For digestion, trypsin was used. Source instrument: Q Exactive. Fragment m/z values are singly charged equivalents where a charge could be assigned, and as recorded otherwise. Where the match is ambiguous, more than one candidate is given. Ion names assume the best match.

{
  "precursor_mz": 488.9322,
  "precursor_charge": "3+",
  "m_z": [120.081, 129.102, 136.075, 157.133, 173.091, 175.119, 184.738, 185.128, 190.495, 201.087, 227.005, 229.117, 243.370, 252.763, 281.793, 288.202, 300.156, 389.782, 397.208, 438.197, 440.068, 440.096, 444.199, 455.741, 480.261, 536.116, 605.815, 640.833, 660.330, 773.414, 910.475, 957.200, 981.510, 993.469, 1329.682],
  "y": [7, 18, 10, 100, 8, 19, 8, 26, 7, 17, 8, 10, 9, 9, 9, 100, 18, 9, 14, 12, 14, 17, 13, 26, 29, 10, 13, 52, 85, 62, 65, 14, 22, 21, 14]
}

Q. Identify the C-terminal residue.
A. It is arginine (R).

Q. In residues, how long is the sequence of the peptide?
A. 14 residues.

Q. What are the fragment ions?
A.
a2	157.13
int AE-CO	173.09
y1	175.12
b2	185.13
int AE	201.09
int EV	229.12
y2	288.20
int AEV	300.16
y8++	455.74
y12++	640.83
y6	660.33
y7	773.41
y8	910.48
y9	981.51

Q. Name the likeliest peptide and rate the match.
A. ALAEVAHLAGEDLR
Est. probability: 0.99

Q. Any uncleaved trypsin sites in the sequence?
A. No, none.

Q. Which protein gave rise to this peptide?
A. Disease resistance protein RLM3 (RLM3, Q9FT77), residues 138 to 151 (shared; other genes: 5).